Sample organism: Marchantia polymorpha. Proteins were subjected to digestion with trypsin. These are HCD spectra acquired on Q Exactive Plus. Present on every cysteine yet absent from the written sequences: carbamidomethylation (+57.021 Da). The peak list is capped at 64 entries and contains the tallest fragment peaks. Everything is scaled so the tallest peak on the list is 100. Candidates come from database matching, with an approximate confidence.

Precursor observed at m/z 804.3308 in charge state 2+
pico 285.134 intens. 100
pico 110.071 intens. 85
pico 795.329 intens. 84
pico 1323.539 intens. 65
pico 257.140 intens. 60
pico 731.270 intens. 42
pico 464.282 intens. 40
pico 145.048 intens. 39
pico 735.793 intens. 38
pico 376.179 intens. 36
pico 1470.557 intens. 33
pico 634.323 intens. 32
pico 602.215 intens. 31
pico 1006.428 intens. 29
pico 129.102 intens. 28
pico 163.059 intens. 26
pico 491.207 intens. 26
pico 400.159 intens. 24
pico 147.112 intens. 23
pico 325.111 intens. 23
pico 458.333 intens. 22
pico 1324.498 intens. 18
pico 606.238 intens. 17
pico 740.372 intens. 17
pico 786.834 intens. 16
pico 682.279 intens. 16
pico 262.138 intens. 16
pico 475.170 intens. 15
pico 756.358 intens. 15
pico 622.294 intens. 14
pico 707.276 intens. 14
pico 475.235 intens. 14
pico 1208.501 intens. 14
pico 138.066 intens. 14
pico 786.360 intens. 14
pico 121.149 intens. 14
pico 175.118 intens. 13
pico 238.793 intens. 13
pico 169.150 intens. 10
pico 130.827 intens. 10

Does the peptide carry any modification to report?
Nope.

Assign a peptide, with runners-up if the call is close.
1. HFDSDGNKTDDGGDK (99%)

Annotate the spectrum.
110.071	imm(H)
129.102	y1-H2O
147.112	y1
257.140	a2
262.138	y2
285.134	b2
376.179	y4
400.159	b3
491.207	y5
602.215	b5
606.238	y6
707.276	y7
731.270	b14++
735.793	y14++
795.329	p-H2O++
1006.428	y10
1208.501	y12
1323.539	y13

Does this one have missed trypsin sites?
1 skipped, after K8.